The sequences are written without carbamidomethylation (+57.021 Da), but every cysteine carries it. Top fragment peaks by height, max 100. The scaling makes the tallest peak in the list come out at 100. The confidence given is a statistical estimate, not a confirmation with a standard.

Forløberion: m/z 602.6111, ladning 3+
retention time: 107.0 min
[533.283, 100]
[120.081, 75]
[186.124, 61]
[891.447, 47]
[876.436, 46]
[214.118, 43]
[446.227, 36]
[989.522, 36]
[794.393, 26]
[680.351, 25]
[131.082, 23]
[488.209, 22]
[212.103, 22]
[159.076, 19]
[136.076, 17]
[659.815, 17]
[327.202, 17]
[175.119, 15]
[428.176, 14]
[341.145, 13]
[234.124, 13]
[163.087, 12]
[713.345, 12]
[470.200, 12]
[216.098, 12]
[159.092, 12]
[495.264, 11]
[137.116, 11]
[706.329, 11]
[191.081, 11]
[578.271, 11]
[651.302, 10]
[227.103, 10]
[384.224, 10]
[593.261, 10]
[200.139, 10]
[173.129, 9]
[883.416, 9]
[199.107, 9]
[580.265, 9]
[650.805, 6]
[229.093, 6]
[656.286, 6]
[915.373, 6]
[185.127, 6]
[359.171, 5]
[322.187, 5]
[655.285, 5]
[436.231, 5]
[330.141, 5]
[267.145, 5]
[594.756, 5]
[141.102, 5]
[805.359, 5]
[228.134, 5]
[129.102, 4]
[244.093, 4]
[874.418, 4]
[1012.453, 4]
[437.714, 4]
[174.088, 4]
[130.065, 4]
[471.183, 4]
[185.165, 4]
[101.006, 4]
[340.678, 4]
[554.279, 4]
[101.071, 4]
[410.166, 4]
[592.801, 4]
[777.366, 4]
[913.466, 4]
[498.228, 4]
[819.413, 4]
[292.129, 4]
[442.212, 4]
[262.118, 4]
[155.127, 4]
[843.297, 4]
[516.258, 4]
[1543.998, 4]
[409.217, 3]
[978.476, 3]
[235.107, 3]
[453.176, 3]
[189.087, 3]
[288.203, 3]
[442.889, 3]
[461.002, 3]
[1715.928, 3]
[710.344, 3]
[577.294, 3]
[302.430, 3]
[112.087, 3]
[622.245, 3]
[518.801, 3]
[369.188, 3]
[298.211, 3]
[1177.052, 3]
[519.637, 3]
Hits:
#1 SANNTPENSPNFPNFR | 0.99
Elemental formula: C77H112N24O27; Monoisotopic mass: 1804.8129 Da; Intensity explained: 53%; Bonds covered: 10 of 15; Protein match: Bromodomain adjacent to zinc finger domain protein 1A (BAZ1A, Q9NRL2); Location: 1363-1378
Assignments: imm R-NH3 112.087, imm F 120.081, a2 131.082, b2 159.076, y1 175.119, int. TP 199.107, int. PN 212.103, int. NT 216.098, int. PE 227.103, int. NN 229.093, int. NF-CO 234.124, int. EN 244.093, int. NF 262.118, y4²⁺ 267.145, y2 322.187, int. NNT 330.141, y5²⁺ 340.678, int. PEN 341.145, int. PNF 359.171, int. PENS 428.176, y3 436.231, y7-NH3²⁺ 437.714, y7²⁺ 446.227, b5-H2O 470.200, b5-NH3 471.183, b5 488.209, y4-NH3 516.258, y4 533.283, y11-H2O²⁺ 650.805, y11-NH3²⁺ 651.302, y11²⁺ 659.815, y5 680.351, y6-NH3 777.366, y6 794.393, y7-NH3 874.418, y7 891.447, b9 915.373, y8 978.476

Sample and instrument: Origin (species): Homo sapiens. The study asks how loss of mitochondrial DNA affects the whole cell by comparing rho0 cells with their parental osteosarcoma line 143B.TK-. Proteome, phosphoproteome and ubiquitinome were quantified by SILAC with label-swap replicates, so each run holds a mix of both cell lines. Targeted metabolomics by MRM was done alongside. Sample conditions: material: cells; strain: 143B.TK- and its rho0 derivative (mixed); method: SILAC labelling, Q Exactive; silac mix: rho0 cells versus parental 143B.TK- cells. Peptides were generated by digestion with trypsin. The data were collected using HCD fragmentation.